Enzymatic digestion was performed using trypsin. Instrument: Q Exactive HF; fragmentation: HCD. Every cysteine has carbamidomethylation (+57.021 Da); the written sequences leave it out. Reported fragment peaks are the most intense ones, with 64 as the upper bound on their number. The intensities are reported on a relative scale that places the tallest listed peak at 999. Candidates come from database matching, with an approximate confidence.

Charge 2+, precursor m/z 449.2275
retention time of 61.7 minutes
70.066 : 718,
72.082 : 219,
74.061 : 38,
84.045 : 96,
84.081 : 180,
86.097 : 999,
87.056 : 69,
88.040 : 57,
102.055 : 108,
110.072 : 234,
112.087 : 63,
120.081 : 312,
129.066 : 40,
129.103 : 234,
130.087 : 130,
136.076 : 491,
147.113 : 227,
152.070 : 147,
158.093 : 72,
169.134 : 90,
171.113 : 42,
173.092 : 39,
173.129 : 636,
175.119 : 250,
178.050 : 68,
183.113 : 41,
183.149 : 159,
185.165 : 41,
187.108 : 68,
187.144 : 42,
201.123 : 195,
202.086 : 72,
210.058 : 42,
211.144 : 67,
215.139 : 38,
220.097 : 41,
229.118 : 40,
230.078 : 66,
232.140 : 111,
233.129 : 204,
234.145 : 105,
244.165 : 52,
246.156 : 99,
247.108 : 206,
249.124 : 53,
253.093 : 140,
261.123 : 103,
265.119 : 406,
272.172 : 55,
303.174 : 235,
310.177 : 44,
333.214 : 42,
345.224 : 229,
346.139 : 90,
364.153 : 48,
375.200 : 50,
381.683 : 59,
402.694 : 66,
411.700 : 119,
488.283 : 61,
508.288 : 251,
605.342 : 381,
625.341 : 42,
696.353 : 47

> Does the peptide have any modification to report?
No reportable modification.

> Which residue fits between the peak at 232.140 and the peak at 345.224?
Here the gap is 113.084, a match for leucine or isoleucine (L/I) with its residue mass of 113.084.

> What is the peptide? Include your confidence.
EYPYLGR
ID confidence: near certain, 99%

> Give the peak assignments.
m/z 175.119: y(1)+
m/z 232.140: y(2)+
m/z 345.224: y(3)+
m/z 508.288: y(4)+
m/z 605.342: y(5)+
m/z 303.174: y(5)++
m/z 158.093: y(1)-NH3+
m/z 102.055: a(1)+
m/z 265.119: a(2)+
m/z 171.113: LG internal
m/z 233.129: YP-CO internal
m/z 261.123: YP internal
m/z 70.066: imm(P)
m/z 84.045: imm(E-H2O)
m/z 86.097: imm(L/I)
m/z 112.087: imm(R-NH3)
m/z 136.076: imm(Y)

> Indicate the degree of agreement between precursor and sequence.
With a calculated m/z of 449.2269, the error comes to +1.4 ppm.

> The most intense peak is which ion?
The ion observed at m/z 86.097 is imm(L/I). It represents the immonium ion of leucine or isoleucine.